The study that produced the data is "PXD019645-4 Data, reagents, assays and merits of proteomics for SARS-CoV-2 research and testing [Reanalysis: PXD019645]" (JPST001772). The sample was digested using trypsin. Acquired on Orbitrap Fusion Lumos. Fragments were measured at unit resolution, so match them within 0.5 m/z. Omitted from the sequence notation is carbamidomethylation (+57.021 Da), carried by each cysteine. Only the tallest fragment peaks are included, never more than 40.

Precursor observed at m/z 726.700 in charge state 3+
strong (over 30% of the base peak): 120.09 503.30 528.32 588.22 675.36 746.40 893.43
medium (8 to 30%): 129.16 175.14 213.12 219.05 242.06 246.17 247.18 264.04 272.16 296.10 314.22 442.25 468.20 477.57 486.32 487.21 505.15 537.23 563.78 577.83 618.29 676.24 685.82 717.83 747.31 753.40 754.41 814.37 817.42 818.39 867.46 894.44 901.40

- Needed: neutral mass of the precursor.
  2177.078 Da, which is the difference m/z − 1.00728 multiplied by 3.

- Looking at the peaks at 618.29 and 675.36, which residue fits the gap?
  The peaks are 57.07 apart, matching glycine (G) with residue mass 57.02.

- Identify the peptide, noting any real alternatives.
  1) KMQEAPESATVIFAGDTNLR 99%

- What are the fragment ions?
  immonium F: 120.09
y1: 175.14
b2-H2O: 242.06
y4: 503.30
b10-H2O^2+: 528.32
b10^2+: 537.23
b11-H2O^2+: 577.83
b5: 588.22
y5: 618.29
y6: 675.36
y6 isotope: 676.24
y7: 746.40
b7: 814.37
y8: 893.43
y8 isotope: 894.44
b8: 901.40

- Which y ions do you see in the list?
  y1, y4, y5, y6, y7 and y8.